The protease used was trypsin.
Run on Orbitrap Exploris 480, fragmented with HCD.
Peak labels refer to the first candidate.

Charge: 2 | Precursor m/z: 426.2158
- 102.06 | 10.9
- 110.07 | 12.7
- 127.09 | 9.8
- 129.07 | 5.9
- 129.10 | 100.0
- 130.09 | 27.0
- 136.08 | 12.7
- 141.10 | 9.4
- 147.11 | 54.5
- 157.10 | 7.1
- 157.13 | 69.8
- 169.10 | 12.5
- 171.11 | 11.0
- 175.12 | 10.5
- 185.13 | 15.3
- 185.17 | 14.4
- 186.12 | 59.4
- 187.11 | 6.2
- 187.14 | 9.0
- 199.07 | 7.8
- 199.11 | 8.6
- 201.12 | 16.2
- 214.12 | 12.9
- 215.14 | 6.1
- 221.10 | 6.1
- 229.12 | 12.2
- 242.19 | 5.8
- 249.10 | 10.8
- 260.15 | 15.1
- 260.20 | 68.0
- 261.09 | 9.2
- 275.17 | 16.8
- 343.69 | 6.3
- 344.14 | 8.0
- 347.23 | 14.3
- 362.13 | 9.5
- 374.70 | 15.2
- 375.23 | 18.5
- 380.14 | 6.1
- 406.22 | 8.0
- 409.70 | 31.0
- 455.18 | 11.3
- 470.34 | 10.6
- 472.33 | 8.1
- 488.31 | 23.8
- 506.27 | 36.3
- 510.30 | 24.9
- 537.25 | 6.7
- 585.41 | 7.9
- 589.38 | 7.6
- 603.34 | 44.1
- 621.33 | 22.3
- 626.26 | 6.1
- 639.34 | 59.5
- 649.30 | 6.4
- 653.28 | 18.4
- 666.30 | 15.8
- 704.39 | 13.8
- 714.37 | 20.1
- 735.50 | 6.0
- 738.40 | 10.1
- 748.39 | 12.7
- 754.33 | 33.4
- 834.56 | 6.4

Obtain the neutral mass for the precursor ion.
It comes to 850.417 Da, via (m/z − 1.00728) × 2.

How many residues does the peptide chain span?
7 amino acid residues.

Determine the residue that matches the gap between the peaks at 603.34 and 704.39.
Delta = 101.05; match: threonine (T) (residue mass 101.05).

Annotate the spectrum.
129.10 = y1-H2O, 130.09 = y1-NH3, 147.11 = y1, 221.10 = a2, 242.19 = y2-H2O, 260.20 = y2, 343.69 = y6-H2O 2+, 344.14 = int. DLD, 375.23 = y3, 488.31 = y4, 603.34 = y5, 704.39 = y6

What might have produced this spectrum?
M(+15.99)TDLDLK
Confidence: firm

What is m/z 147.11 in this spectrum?
For m/z 147.11, the assignment is y1: the last residue (K), charge 1+.

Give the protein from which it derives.
Phosphoglycerate kinase (pgk, P62412, Nitratidesulfovibrio vulgaris), residues 6 to 12.

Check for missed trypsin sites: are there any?
None.

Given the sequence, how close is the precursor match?
Calculated m/z 426.2126 implies an error of +7.5 ppm.